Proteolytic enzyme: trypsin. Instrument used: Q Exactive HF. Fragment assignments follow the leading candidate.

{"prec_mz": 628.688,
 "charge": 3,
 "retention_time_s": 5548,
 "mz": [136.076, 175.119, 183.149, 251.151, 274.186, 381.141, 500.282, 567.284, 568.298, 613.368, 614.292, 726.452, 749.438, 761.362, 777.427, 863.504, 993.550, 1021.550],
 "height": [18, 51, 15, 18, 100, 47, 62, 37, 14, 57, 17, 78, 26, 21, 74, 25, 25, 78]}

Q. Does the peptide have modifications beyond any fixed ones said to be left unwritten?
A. Yes, the peptide bears cyclisation to pyroglutamate on the N-terminus.

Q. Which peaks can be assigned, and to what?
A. y1 +R (175.12) | y2 +V (274.19) | y4 +PE (500.28) | y5 +L (613.37) | y6 +L (726.45) | y7 +H (863.50) | b5 (567.28) | b7 +PI (777.43) | b9 +PF (1021.55) | y8-NH3 (993.55) | int HL (251.15)

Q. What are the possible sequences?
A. [Gln->pyro-Glu]-QLDRAPIPFHLLPEVR, probability 99%

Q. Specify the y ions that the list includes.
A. y1, y2, y4, y5, y6 and y7.

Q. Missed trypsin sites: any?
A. 1, after R4.

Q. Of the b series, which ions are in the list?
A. b5, b7 and b9.